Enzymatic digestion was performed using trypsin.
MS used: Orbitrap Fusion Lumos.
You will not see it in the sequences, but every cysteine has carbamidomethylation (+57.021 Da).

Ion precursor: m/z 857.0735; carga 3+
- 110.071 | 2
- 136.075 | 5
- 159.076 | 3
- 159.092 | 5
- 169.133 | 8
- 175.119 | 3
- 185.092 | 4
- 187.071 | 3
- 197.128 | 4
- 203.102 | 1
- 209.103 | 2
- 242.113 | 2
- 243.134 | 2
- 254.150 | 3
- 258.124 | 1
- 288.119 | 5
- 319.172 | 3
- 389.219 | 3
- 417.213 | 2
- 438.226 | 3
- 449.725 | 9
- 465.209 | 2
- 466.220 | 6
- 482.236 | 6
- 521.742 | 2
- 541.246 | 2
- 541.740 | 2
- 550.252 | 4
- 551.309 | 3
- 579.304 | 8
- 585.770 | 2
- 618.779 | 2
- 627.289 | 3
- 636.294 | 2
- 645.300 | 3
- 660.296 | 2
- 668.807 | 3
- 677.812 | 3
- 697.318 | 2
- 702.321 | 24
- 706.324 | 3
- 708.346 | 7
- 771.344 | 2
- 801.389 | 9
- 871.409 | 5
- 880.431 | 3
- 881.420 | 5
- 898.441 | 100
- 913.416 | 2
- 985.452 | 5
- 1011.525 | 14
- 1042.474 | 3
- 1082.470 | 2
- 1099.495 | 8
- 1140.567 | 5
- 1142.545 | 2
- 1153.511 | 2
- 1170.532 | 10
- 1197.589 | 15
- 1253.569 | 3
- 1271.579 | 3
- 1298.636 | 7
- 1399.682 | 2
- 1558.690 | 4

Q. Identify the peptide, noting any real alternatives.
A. WAAHIEYNGGATTGELPVGYYGSR 99%

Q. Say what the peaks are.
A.
ion	m/z
imm H	110.07
imm Y	136.08
TG internal	159.08
imm W	159.09
PV-CO internal	169.13
y1	175.12
TT-H2O internal	185.09
GE internal	187.07
PV internal	197.13
TT internal	203.10
AH internal	209.10
IE internal	243.13
PVG internal	254.15
b2	258.12
TGE internal	288.12
y3	319.17
PVGY internal	417.21
a4	438.23
y8++	449.73
y4-NH3	465.21
b4	466.22
y4	482.24
b9++	521.74
b10-H2O++	541.25
b10-NH3++	541.74
b10++	550.25
a5	551.31
b5	579.30
b11++	585.77
y5-H2O	627.29
b12++	636.29
y5	645.30
b13-H2O++	677.81
y6	702.32
b14-H2O++	706.32
b6	708.35
y7	801.39
b7	871.41
y8-H2O	880.43
y8-NH3	881.42
y8	898.44
b8	985.45
y9	1011.53
b9	1042.47
b10-NH3	1082.47
b10	1099.50
y10	1140.57
a11	1142.55
b11-NH3	1153.51
b11	1170.53
y11	1197.59
b12-H2O	1253.57
b12	1271.58
y12	1298.64
y13	1399.68
b15	1558.69

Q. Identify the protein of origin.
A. DUF5020 domain-containing protein (CTM53_01600, A0A246ETV7), residues 90 to 113; the same sequence is also encoded elsewhere (other genes: 4).

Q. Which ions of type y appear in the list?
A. y1, y3, y4, y5, y6, y7, y8, y9, y10, y11, y12 and y13.